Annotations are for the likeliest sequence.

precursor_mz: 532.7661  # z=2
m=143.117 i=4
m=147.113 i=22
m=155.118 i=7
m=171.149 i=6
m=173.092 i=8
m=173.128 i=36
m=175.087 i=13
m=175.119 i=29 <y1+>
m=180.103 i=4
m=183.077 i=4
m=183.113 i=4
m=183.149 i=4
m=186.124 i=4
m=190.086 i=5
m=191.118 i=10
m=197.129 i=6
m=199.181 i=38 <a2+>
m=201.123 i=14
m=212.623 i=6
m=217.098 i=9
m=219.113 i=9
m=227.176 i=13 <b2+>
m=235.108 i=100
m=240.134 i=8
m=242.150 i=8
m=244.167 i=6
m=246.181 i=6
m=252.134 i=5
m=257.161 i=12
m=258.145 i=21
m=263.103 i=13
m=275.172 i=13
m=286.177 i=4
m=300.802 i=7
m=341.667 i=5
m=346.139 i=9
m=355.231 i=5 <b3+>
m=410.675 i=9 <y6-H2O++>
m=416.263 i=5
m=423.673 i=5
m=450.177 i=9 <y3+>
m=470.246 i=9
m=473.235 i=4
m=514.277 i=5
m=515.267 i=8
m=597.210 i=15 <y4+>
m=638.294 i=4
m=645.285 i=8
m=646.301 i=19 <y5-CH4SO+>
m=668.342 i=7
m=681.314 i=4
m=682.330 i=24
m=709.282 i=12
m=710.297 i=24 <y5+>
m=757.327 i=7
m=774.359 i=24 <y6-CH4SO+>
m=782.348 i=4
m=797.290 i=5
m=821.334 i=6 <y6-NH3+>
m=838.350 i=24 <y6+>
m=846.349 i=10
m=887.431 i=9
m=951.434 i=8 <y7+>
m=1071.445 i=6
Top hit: ILQIM(+15.99)C(+57.02)DR
How sure: confident, 99%
Modifications: oxidation on M5 and carbamidomethylation on C6; Matched intensity: 30%; Bonds covered: 6 of 7; From protein: Acyl-CoA dehydrogenase family member 11 (Acad11, B3DMA2); Protein positions: 645-652; Measured neutral mass: 1063.518 Da; Order not shown by the fragments: C6-D7

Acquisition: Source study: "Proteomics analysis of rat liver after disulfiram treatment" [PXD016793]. Species of origin: Rattus norvegicus. Experimental condition: strain: Sprague-Dawley; material: liver; treatment: none (standard diet alone); dose: 0 mg/kg body weight; medium: standard diet; time: 12 weeks. For digestion, trypsin was used. Run on Q Exactive, fragmented with HCD.